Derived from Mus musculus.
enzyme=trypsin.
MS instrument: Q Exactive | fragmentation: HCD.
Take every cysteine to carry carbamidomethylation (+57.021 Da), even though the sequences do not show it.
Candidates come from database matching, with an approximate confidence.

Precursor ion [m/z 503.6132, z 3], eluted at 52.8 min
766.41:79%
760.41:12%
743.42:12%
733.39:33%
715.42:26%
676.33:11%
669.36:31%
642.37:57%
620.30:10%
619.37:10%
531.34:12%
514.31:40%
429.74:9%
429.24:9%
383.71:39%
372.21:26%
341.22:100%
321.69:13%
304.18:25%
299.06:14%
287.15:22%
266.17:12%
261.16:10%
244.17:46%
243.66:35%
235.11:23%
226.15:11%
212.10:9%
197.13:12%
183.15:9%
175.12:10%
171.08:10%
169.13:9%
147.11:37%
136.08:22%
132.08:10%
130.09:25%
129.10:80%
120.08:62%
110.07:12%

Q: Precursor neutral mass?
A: 1507.818 Da, calculated as (m/z − 1.00728) × 3.

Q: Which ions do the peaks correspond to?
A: 120.08 -> immonium F | 129.10 -> y1-H2O | 130.09 -> y1-NH3 | 147.11 -> y1 | 226.15 -> y2-H2O | 244.17 -> y2 | 287.15 -> b2-NH3 | 304.18 -> b2 | 321.69 -> b5²⁺ | 341.22 -> y3 | 372.21 -> b6²⁺ | 383.71 -> y7²⁺ | 514.31 -> b4 | 620.30 -> internal-PEQAPP | 642.37 -> b5 | 669.36 -> y6 | 715.42 -> a6 | 743.42 -> b6 | 766.41 -> y7

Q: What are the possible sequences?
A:
1) FRPLQTPEQAPPK, probability 99%